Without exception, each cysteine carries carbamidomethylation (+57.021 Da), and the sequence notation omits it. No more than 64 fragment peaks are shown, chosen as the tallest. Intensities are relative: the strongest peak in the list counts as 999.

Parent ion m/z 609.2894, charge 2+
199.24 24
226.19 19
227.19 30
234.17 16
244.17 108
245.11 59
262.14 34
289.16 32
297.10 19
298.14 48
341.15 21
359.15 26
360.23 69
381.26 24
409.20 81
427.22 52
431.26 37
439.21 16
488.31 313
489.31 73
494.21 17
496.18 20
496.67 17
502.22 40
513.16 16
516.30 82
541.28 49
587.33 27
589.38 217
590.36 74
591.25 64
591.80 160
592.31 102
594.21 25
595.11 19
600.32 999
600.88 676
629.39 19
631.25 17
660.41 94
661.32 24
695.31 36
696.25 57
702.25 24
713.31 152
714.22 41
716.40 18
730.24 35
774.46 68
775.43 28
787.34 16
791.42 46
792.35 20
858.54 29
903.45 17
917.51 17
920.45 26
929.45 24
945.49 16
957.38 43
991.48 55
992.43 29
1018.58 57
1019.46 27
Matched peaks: {"y2-NH3": 227.19, "y2": 244.17, "b3-NH3": 298.14, "b4-NH3": 427.22, "y4": 488.31, "y4+i": 489.31, "b5-NH3": 541.28, "y5": 589.38, "y5+i": 590.36, "parent-H2O²⁺": 600.32, "y6": 660.41, "y6+i": 661.32, "b7-NH3": 713.31, "b7-NH3+i": 714.22, "b7": 730.24, "y7": 774.46, "y7+i": 775.43, "b9-NH3": 957.38, "y9": 1018.58, "y9+i": 1019.46}
Interpretation: QADENATPFPK
Estimated confidence: 0.99
Elemental formula: C53H80N14O19
Theoretical neutral mass: 1216.5724 Da
Matched intensity: 53%
Backbone bonds with an ion: 6 of 10
From protein: NADH dehydrogenase [ubiquinone] flavoprotein 2, mitochondrial (AB1Y20_020482, A0AB34JTT0)
Residues: 103-113
Organism: Prymnesium parvum
Precursor neutral mass: 1216.564 Da
Residues the ladder does not order: Q1-A2, D3-E4, P8-F9, P10-K11

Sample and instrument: Derived from Prymnesium parvum. Sample conditions: strain: 12B1; material: lyophilized cell pellet; extract: tryptic peptides (urea/SDS lysate). Digested with trypsin. Tandem mass spectra were obtained on Orbitrap Fusion by means of CID fragmentation. Fragment tolerance: 0.5 m/z.